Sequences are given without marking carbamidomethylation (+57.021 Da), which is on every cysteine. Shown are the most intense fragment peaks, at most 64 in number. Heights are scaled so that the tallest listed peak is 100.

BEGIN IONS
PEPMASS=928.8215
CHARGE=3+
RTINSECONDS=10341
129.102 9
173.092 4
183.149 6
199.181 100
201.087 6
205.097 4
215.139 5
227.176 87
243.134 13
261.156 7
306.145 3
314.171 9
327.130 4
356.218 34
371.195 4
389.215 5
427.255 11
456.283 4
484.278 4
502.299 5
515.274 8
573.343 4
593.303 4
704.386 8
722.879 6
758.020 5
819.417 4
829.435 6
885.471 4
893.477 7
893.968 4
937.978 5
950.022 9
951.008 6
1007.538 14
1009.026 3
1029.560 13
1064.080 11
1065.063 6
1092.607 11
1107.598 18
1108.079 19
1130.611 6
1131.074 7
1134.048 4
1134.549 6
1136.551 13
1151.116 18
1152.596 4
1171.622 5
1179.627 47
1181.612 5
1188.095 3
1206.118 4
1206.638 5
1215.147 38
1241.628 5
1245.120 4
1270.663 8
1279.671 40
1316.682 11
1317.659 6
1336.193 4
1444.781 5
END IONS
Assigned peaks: y2 = 261.156, y3 = 389.215, y4 = 502.299, y5 = 573.343, y6 = 704.386, y7 = 819.417, y9^2+ = 515.274, y13^2+ = 722.879, y15^2+ = 829.435, y16^2+ = 893.477, y17^2+ = 950.022, y19^2+ = 1064.080, y25^2+ = 1336.193, b2 = 227.176, b3 = 356.218, b4 = 427.255, b5 = 484.278, b12 = 1241.628, y1-18 = 129.102, y23-18^2+ = 1206.118, a2 = 199.181, a5 = 456.283, internal-EA-28 = 173.092, internal-EA = 201.087, internal-LE-28 = 215.139, internal-LE = 243.134, internal-LEA = 314.171, internal-LEAG = 371.195
Proposed sequence: LLEAGSSLDIQNVKGETPLDMALQNK
Reliability: 99%
Could also be: none
Monoisotopic mass: 2783.4375 Da
Explained intensity: 51%
Source protein: Palmitoyltransferase ZDHHC13 (ZDHHC13, Q8IUH4)
Position in protein: 236-261
Taxon: Homo sapiens
Residues whose order the peaks leave open: L8-D9, K14-T17, P18-L19, N25-K26

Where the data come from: Biological source: Homo sapiens. Experimental condition: material: cells; strain: 143B.TK- and its rho0 derivative (mixed); method: SILAC labelling, Q Exactive; silac mix: rho0 cells versus parental 143B.TK- cells. Enzyme: trypsin. Fragmentation mode: HCD.